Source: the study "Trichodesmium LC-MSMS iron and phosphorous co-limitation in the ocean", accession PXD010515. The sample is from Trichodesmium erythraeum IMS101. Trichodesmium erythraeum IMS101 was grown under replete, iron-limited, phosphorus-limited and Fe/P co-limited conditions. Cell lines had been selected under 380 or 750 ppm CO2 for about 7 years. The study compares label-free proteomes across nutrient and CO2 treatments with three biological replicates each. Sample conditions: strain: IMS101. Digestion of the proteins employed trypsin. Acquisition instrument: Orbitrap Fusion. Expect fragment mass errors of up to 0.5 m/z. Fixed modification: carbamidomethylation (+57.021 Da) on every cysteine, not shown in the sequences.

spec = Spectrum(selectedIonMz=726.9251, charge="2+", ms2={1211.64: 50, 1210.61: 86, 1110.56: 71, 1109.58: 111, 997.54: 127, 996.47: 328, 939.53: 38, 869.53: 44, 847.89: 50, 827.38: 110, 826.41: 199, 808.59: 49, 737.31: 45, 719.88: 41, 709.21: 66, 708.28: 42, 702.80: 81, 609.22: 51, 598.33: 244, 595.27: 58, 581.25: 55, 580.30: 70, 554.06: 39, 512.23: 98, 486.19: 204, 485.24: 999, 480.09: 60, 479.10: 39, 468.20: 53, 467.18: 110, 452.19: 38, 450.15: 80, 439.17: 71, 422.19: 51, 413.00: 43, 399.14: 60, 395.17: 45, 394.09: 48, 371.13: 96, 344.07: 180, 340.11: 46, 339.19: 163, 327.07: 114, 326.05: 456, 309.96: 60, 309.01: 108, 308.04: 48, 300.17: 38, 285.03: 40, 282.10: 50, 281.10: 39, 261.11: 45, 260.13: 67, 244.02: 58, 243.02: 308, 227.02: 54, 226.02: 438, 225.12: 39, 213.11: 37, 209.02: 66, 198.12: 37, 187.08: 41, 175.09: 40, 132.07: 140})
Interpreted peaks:
260.13: y2
485.24: y4
598.33: y5
826.41: y7
939.53: y8
996.47: y9
1109.58: y10
1210.61: y11
243.02: b2
344.07: b3
371.13: y3-NH3
467.18: y4-H2O
580.30: y5-H2O
225.12: b2-H2O
226.02: b2-NH3
326.05: b3-H2O
439.17: b4-H2O
609.22: b6-H2O
708.28: b7-H2O
827.38: y7 M+1
997.54: y9 M+1
1110.56: y10 M+1
1211.64: y11 M+1
Best match: NQTIGLVELPQLK
Conf.: 99%
PTMs: none
Mass error: +0.6 ppm
Protein's organism: Trichodesmium erythraeum
Measured neutral mass: 1451.836 Da
Stretches of unproven order: N1-Q2, V7-E8, P10-Q11, L12-K13